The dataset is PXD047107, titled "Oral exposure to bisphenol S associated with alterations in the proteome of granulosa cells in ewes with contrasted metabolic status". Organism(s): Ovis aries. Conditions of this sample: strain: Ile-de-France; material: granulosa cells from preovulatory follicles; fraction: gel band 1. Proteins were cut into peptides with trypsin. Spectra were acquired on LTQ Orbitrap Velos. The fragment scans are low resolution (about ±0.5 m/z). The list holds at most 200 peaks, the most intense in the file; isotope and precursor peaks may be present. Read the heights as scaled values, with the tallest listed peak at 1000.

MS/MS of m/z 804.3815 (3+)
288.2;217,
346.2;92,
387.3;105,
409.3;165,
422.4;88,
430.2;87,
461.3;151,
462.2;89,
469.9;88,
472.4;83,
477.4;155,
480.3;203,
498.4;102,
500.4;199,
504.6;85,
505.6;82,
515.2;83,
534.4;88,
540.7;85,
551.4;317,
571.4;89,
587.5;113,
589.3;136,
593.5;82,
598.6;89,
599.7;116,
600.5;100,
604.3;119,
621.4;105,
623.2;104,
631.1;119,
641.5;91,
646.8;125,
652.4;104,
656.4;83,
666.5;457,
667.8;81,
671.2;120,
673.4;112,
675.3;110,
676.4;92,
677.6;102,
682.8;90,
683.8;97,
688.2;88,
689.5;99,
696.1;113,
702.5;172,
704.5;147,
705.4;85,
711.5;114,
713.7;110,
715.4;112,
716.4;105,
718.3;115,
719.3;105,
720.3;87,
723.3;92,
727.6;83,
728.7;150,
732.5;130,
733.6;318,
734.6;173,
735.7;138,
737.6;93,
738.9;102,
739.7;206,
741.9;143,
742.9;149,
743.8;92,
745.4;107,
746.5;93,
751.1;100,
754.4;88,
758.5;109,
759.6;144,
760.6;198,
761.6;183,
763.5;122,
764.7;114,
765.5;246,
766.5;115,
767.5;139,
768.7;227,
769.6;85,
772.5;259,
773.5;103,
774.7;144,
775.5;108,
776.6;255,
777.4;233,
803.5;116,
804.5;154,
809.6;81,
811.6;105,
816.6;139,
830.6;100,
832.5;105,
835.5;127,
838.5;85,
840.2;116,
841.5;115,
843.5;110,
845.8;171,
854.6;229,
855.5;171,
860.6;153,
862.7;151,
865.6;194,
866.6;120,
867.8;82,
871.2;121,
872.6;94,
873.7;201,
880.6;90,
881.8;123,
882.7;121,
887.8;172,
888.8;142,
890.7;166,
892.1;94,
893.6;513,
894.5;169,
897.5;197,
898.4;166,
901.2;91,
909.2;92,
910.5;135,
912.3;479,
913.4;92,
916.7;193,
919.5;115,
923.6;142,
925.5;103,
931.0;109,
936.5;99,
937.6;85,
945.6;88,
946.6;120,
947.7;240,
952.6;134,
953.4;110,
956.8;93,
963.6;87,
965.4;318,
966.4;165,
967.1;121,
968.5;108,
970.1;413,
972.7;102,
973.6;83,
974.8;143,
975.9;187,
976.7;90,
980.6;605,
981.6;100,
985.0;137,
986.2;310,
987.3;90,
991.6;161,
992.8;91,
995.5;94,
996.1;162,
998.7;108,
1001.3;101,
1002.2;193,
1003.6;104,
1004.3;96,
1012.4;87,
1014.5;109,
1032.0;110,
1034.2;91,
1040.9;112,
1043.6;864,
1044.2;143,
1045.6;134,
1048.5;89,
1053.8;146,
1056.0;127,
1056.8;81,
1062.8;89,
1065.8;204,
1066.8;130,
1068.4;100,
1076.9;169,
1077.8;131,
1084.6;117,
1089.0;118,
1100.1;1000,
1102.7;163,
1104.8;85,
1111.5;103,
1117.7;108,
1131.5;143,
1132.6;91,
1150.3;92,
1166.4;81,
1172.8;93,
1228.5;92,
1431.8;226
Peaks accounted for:
1100.1	y18^2+
1043.6	y17^2+
980.6	y8
912.3	y15^2+
666.5	y6
970.1	y16^2+
551.4	y5
772.5	b7-H2O
1431.8	b12
480.3	y4
873.7	b14^2+
1002.2	b17^2+
409.3	y3
1045.6	b18^2+
811.6	y13^2+
773.5	b7-H2O iso1
981.6	y8 iso1
809.6	b13^2+
Peptide: VLIFDDSFEHEVWQDAASFR - 0.99
Calculated mass: 2410.1230 Da; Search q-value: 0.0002; Measured neutral mass: 2410.123 Da; Residues the ladder does not order: V1-L2, D6-S7, F8-V12, F19-R20